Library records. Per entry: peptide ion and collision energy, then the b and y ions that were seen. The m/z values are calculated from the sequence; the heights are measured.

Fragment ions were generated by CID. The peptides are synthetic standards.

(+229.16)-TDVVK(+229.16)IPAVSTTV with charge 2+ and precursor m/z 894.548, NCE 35
691.445  100.0% b_9²⁺
641.910  78.0% b_8²⁺
1114.724  76.0% b_6
557.865  64.0% b_6²⁺
836.008  54.0% b_12²⁺
734.961  47.0% b_10²⁺
785.484  42.0% b_11²⁺
1001.640  37.0% b_5
446.245  36.0% b_2
674.372  26.0% y_7
1342.851  18.0% y_11
545.313  16.0% b_3
1144.714  16.0% y_9
644.382  13.0% b_4
606.392  11.0% b_7²⁺
787.456  9.0% y_8
1243.782  9.0% y_10
1381.882  6.0% b_9
1282.813  5.0% b_8
1457.878  3.0% y_12
331.218  2.0% b_1
506.282  1.0% y_5
729.442  1.0% y_12²⁺
1468.914  1.0% b_10

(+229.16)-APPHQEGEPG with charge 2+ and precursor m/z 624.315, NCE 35
538.272  100.0% b_8²⁺
445.240  10.0% b_6²⁺
586.799  6.0% b_9²⁺
1075.537  6.0% b_8
473.751  5.0% b_7²⁺
380.719  4.0% b_5²⁺
301.207  3.0% b_1
632.372  3.0% b_4
760.430  3.0% b_5
947.422  3.0% y_9
889.473  1.0% b_6
946.494  1.0% b_7

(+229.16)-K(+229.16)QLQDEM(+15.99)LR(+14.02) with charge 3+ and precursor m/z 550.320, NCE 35
536.332  100.0% b_5²⁺
600.853  31.0% b_6²⁺
730.913  28.0% b_8²⁺
674.371  25.0% b_7²⁺
715.487  24.0% b_2
578.297  19.0% y_4
414.789  14.0% b_3²⁺
478.818  14.0% b_4²⁺
531.766  14.0% y_8²⁺
358.247  12.0% b_2²⁺
587.428  11.0% b_1
189.135  10.0% y_1
302.219  10.0% y_2
294.218  7.0% b_1²⁺
449.254  5.0% y_3
693.324  5.0% y_5
821.382  5.0% y_6
467.737  2.0% y_7²⁺
934.466  2.0% y_7

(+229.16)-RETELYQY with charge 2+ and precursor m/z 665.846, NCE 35
575.309  100.0% b_7²⁺
511.279  35.0% b_6²⁺
1021.552  27.0% b_6
858.488  15.0% b_5
745.404  11.0% b_4
373.206  9.0% b_4²⁺
429.748  7.0% b_5²⁺
386.271  4.0% b_1
515.314  4.0% b_2
1149.610  4.0% b_7
310.140  3.0% y_2
616.362  3.0% b_3
473.203  2.0% y_3
586.287  2.0% y_4
816.377  2.0% y_6

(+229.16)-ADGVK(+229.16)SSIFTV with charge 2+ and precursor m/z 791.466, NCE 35
682.403  100.0% b_9²⁺
732.927  66.0% b_10²⁺
608.869  61.0% b_8²⁺
552.327  39.0% b_7²⁺
416.234  32.0% b_2
1166.698  30.0% y_9
465.295  8.0% b_5²⁺
1010.608  8.0% y_7
508.811  5.0% b_6²⁺
572.324  5.0% b_4
301.207  4.0% b_1
1216.730  4.0% b_8
1281.725  4.0% y_10
473.256  3.0% b_3
929.582  2.0% b_5
1103.646  2.0% b_7
1016.614  1.0% b_6
1109.677  1.0% y_8
1363.799  1.0% b_9

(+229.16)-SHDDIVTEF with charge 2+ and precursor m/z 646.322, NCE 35
563.783  100.0% b_8²⁺
896.468  59.0% b_6
448.737  29.0% b_6²⁺
499.261  26.0% b_7²⁺
797.399  19.0% b_5
399.203  16.0% b_5²⁺
997.515  13.0% b_7
396.177  11.0% y_3
342.661  6.0% b_4²⁺
569.288  5.0% b_3
684.315  5.0% b_4
295.129  4.0% y_2
495.245  4.0% y_4
608.329  3.0% y_5
454.261  2.0% b_2
317.202  1.0% b_1
488.225  1.0% y_8²⁺
1126.558  1.0% b_8

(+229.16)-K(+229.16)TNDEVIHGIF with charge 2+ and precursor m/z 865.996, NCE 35
726.914  100.0% b_9²⁺
783.456  83.0% b_10²⁺
698.403  48.0% b_8²⁺
1258.741  38.0% b_7
629.874  34.0% b_7²⁺
917.546  18.0% b_4
1145.657  18.0% b_6
572.785  14.0% y_10²⁺
473.251  10.0% y_4
523.798  8.0% b_5²⁺
1046.588  7.0% b_5
814.446  5.0% y_7
587.428  4.0% b_1
802.519  4.0% b_3
586.335  3.0% y_5
1144.563  3.0% y_10
685.403  2.0% y_6
688.476  1.0% b_2

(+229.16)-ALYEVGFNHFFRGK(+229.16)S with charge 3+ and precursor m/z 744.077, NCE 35
762.917  100.0% y_11²⁺
908.970  90.3% y_13²⁺
965.512  90.3% y_14²⁺
706.397  87.1% b_4
827.439  48.4% y_12²⁺
713.383  38.7% y_10²⁺
414.291  32.3% b_2
577.355  32.3% b_3
862.487  32.3% b_6
301.207  29.0% b_1
520.329  25.8% y_3
704.367  25.8% b_10²⁺
805.466  25.8% b_5
1123.599  25.8% b_8
855.951  22.6% b_12²⁺
630.832  19.4% b_9²⁺
970.567  19.4% y_6
554.317  16.1% y_7²⁺
676.430  16.1% y_4
1009.556  16.1% b_7
611.338  12.9% y_8²⁺
684.872  12.9% y_9²⁺
823.499  12.9% y_5
777.901  9.7% b_11²⁺
463.308  6.5% y_2
485.787  6.5% y_6²⁺
1107.626  6.5% y_7
1425.759  6.5% y_10
412.253  3.2% y_5²⁺
1221.669  3.2% y_8
1260.657  3.2% b_9
1368.737  3.2% y_9

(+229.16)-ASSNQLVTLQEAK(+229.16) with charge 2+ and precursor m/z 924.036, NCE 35
830.457  100.0% b_6
717.373  65.0% b_5
447.313  63.0% y_2
1017.614  59.0% y_7
704.414  48.0% y_4
1400.758  41.0% b_11
929.525  40.0% b_7
376.276  38.0% y_1
817.498  37.0% y_5
1030.573  36.0% b_8
1130.698  35.0% y_8
576.355  34.0% y_3
1271.716  26.0% b_10
1143.657  25.0% b_9
589.314  24.0% b_4
1471.795  19.0% b_12
1258.757  14.0% y_9
1372.800  14.0% y_10
1546.864  13.0% y_12
686.904  11.0% y_10²⁺
475.271  9.0% b_3
1459.832  9.0% y_11
388.239  8.0% b_2
301.207  7.0% b_1
918.546  3.0% y_6

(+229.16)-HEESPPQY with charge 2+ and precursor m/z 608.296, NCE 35
712.346  100.0% b_4
517.759  95.0% b_7²⁺
504.245  90.0% y_4
625.314  15.0% b_3
405.203  12.0% b_5²⁺
407.193  12.0% y_3
591.277  12.0% y_5
453.730  10.0% b_6²⁺
809.399  7.0% b_5
496.272  4.0% b_2
367.229  2.0% b_1
1034.510  2.0% b_7
310.140  1.0% y_2
356.677  1.0% b_4²⁺
906.452  1.0% b_6

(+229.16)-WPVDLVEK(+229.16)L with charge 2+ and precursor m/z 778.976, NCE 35
1141.703  100.0% y_8
727.398  50.0% b_4
416.250  49.0% b_1
830.555  49.0% y_5
713.429  27.0% b_8²⁺
489.360  16.0% y_2
618.402  11.0% y_3
717.471  9.0% y_4
945.582  8.0% y_6
1068.593  8.0% b_7
939.550  6.0% b_6
840.482  5.0% b_5
612.371  4.0% b_3
1044.650  3.0% y_7
513.302  1.0% b_2
571.355  1.0% y_8²⁺

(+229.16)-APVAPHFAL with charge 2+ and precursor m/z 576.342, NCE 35
510.795  100.0% b_8²⁺
475.276  78.0% b_7²⁺
401.742  70.0% b_6²⁺
497.328  11.0% b_3
584.319  9.0% y_5
802.477  9.0% b_6
665.418  5.0% b_5
301.207  4.0% b_1
851.477  3.0% y_8
487.266  2.0% y_4
655.356  2.0% y_6
350.207  1.0% y_3

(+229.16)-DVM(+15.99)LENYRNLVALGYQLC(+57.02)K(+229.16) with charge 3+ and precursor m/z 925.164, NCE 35
997.534  100.0% y_6
971.033  86.4% y_14²⁺
999.022  51.9% b_15²⁺
832.479  49.4% y_12²⁺
536.306  48.1% y_2
1181.655  48.1% y_8
649.390  46.9% y_3
1110.534  39.5% b_7
888.979  35.8% b_13²⁺
777.449  34.6% y_4
1063.051  34.6% b_16²⁺
833.428  29.6% b_5
1119.593  29.6% b_17²⁺
345.197  28.4% b_1
376.276  28.4% y_1
940.512  27.1% y_5
1092.096  27.1% y_16²⁺
1215.148  27.1% y_18²⁺
796.919  24.7% b_11²⁺
747.385  17.3% b_10²⁺
1165.614  16.1% y_17²⁺
444.266  14.8% b_2
1199.609  13.6% b_18²⁺
1280.723  13.6% y_9
1393.807  12.3% y_10
591.301  11.1% b_3
1035.554  11.1% y_15²⁺
1507.850  11.1% y_11
555.813  8.6% y_7²⁺
947.471  8.6% b_6
640.865  7.4% y_9²⁺
914.011  7.4% y_13²⁺
633.821  6.2% b_8²⁺
690.843  6.2% b_9²⁺
704.385  6.2% b_4
1266.635  4.9% b_8
1592.830  3.7% b_11
470.760  2.5% y_5²⁺
499.271  2.5% y_6²⁺
754.429  2.5% y_11²⁺
1663.952  2.5% y_12
1776.952  2.5% b_13

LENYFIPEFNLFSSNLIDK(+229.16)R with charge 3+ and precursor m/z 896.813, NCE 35
955.023  100.0% y_14²⁺
1011.565  22.0% y_15²⁺
1085.099  20.0% y_16²⁺
780.393  7.0% b_6
667.309  4.0% b_5
1223.652  4.0% y_18²⁺
841.975  3.0% y_12²⁺
877.445  3.0% b_7
1166.631  3.0% y_17²⁺
532.377  2.0% y_2
768.441  2.0% y_11²⁺
1267.599  2.0% b_10
520.240  1.0% b_4
537.827  1.0% y_7²⁺
873.572  1.0% y_5